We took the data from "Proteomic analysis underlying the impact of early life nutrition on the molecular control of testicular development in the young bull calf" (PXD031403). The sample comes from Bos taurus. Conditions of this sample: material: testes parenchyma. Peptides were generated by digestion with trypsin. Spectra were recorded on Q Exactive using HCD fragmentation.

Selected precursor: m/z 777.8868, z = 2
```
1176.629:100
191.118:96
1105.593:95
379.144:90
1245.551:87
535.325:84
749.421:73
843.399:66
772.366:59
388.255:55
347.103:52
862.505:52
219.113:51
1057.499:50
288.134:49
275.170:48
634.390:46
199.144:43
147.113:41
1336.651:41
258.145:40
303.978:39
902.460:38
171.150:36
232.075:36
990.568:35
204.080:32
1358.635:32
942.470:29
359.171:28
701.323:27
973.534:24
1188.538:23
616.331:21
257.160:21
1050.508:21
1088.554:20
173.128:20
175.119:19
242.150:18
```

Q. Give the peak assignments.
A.
  147.11 y1 +K
  275.17 y2 +Q
  388.26 y3 +L
  535.33 y4 +F
  634.39 y5 +V
  749.42 y6 +D
  862.51 y7 +L
  990.57 y8 +Q
  1105.59 y9 +D
  1176.63 y10 +A
  1336.65 y11 +C[Carbamidomethyl]
  219.11 b2 +AF
  379.14 b3 +C[Carbamidomethyl]
  257.16 y2-18
  258.15 y2-17
  973.53 y8-17
  1088.55 y9-17
  191.12 a2
  204.08 int(C[Carbamidomethyl]A-28)
  232.08 int(C[Carbamidomethyl]A)
  242.15 int(QL)
  347.10 int(C[Carbamidomethyl]AD)

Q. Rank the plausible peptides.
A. AFC[Carbamidomethyl]ADQLDVFLQK, 99%

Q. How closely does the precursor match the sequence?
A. With a calculated m/z of 777.8847, the error comes to +2.7 ppm.